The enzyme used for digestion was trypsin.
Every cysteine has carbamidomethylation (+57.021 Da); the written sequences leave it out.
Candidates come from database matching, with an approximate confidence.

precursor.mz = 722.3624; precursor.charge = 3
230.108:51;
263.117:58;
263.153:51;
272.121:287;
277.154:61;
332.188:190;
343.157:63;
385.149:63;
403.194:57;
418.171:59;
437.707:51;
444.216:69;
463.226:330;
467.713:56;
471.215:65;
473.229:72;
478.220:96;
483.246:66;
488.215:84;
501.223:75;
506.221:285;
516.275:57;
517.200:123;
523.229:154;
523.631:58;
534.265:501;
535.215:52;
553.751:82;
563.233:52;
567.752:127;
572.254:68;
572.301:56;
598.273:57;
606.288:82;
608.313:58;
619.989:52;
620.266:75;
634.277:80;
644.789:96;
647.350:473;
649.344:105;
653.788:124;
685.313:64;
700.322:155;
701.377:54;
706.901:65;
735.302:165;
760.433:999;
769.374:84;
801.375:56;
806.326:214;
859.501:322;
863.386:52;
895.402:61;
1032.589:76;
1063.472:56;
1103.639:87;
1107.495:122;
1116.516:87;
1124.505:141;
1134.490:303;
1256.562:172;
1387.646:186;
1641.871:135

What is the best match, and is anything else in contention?
DGVYAGGDAVTGAATVILAMGAGK, 99%

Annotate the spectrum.
y4 at 332.188, y5 at 463.226, y6 at 534.265, y7 at 647.350, y8 at 760.433, y9 at 859.501, b3 at 272.121, b5 at 506.221, b6 at 563.233, b7 at 620.266, b8 at 735.302, b9 at 806.326, b12 at 1063.472, b13 at 1134.490, y16-H2O++ at 706.901, y19-H2O at 1641.871, b5-H2O at 488.215, b16-H2O at 1387.646, int. GDAV at 343.157

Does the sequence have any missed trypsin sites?
There are none.

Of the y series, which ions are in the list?
y4, y5, y6, y7, y8 and y9.